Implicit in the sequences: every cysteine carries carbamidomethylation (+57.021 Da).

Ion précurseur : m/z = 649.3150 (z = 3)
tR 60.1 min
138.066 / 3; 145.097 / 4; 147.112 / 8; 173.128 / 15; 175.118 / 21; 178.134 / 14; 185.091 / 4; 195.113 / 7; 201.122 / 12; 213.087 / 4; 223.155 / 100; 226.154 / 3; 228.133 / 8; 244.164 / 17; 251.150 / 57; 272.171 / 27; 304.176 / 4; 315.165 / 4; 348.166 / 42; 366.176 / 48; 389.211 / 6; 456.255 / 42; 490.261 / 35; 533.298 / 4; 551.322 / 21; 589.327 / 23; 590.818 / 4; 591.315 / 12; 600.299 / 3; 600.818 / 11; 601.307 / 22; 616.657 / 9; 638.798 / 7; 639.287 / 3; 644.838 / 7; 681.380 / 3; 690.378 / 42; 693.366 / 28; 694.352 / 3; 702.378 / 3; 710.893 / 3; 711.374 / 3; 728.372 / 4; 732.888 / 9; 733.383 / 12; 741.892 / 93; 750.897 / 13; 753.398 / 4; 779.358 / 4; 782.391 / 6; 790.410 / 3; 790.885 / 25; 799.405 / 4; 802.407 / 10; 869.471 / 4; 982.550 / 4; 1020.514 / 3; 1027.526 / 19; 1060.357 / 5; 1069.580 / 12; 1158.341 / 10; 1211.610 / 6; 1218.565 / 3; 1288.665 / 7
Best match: HIDPPPAPVQDRS[+79.9663]PSPR
P(correct): 0.95
Not ruled out: HIDPPPAPVQDRSPS[+79.9663]PR 0.05
Modifications: phosphorylation on S13
Precursor error: +1.3 ppm
Matched intensity: 57%
Backbone bonds with an ion: 7 of 16
Peak assignments for the leading candidate: 175.118: y1, 185.091: internal PS, 195.113: internal PP, 213.087: internal DP, 223.155: a2, 228.133: internal VQ, 251.150: b2, 272.171: y2, 348.166: b3-H2O, 366.176: b3, 456.255: y4, 616.657: parent-H3PO4+++, 644.838: y12-H3PO4++, 681.380: y6-H3PO4, 693.366: y13-H3PO4++, 728.372: b7, 741.892: y14-H3PO4++, 779.358: y6, 790.885: y14++, 799.405: y15-H3PO4++, 1218.565: y10, 1288.665: y12-H3PO4

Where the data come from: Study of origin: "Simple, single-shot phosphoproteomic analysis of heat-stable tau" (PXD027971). The study's record names Macaca mulatta and Rattus norvegicus. Recorded for this sample: material: dorsolateral prefrontal cortex; time: 25.3 years of age; age group: aged; extract: heat-stable fraction, TiO2 phosphopeptide enrichment. Protein cleavage by trypsin. The mass spectrometer was Q Exactive.